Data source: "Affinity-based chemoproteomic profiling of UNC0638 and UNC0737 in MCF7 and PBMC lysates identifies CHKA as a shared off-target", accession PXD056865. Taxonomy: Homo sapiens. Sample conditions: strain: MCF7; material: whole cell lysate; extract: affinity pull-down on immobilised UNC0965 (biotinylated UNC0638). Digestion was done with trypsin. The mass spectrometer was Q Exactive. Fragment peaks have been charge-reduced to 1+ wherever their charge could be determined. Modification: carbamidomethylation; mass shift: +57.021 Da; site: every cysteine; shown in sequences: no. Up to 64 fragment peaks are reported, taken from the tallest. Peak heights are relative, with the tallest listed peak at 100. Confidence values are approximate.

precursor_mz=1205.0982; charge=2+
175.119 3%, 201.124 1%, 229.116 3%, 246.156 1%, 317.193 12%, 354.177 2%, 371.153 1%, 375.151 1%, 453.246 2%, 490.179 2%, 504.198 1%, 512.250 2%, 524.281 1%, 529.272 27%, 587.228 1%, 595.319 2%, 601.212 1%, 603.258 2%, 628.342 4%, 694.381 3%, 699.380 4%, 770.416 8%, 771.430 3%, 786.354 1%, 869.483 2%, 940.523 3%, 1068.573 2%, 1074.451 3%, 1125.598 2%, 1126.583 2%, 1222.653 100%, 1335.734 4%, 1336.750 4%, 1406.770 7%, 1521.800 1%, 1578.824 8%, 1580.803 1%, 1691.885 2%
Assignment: VESTADDLGDALPGGAAVAAVPDAAR
ID confidence: near certain, 99%
Alternative assignments: none close
Calculated monoisotopic mass: 2408.1819 Da
Precursor mass error: -0.0 ppm
Matched intensity: 88%
Backbone bonds with an ion: 18 of 25
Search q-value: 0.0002
Species: Homo sapiens
Order taken from the database: V1-E2, S3-D6, D7-L8, G15-A16, P22-D23
Assigned peaks:
175.119 → y1+
201.124 → a2+
229.116 → b2+
246.156 → y2+
317.193 → y3+
354.177 → internal-PGGAA
375.151 → internal-STAD
453.246 → internal-PGGAAV
512.250 → y5-NH3+
529.272 → y5+
603.258 → b6+
628.342 → y6+
699.380 → y7+
770.416 → y8+
869.483 → y9+
940.523 → y10+
1068.573 → y12+
1074.451 → b11+
1125.598 → y13+
1222.653 → y14+
1335.734 → y15+
1406.770 → y16+
1521.800 → y17+
1578.824 → y18+